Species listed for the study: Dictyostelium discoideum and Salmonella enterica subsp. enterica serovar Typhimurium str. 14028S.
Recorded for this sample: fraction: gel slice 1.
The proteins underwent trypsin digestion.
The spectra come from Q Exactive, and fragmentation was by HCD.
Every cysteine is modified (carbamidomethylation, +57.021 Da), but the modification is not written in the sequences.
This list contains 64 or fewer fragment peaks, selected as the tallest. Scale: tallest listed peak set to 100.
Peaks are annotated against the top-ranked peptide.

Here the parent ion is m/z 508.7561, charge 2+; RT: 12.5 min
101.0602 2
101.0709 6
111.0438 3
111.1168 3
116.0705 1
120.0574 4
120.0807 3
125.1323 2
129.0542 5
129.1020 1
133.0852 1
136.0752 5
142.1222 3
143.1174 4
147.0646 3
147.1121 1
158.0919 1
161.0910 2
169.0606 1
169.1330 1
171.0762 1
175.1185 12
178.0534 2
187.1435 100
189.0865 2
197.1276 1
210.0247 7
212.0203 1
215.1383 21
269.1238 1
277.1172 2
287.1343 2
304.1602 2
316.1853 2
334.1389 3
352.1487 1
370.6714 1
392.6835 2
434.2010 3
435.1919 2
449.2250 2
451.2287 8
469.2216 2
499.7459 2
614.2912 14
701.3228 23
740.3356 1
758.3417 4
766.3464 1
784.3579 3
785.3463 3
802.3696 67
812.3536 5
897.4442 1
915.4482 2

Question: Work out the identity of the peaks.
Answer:
mz,ion
175.12,y1+ +R
304.16,y2+ +E
451.23,y3+ +F
614.29,y4+ +Y
701.32,y5+ +S
802.37,y6+ +T
915.45,y7+ +L
215.14,b2+ +TL
316.19,b3+ +T
158.09,y1-NH3+
287.13,y2-NH3+
434.20,y3-NH3+
784.36,y6-H2O+
785.35,y6-NH3+
392.68,y6-H2O++
897.44,y7-H2O+
449.23,y7-H2O++
197.13,b2-H2O+
187.14,a2+
499.75,precursor-H2O++
161.09,TS-CO internal
171.08,TS-H2O internal
189.09,TS internal
277.12,FE internal
334.14,TSY-H2O internal
352.15,TSY internal
120.08,immonium F
136.08,immonium Y

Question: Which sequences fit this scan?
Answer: TLTSYFER
Assignment confidence: 0.99

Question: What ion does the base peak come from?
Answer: The signal at m/z 187.1435 is annotated a2+: the first 2 residues (TL), charge 1+, minus CO.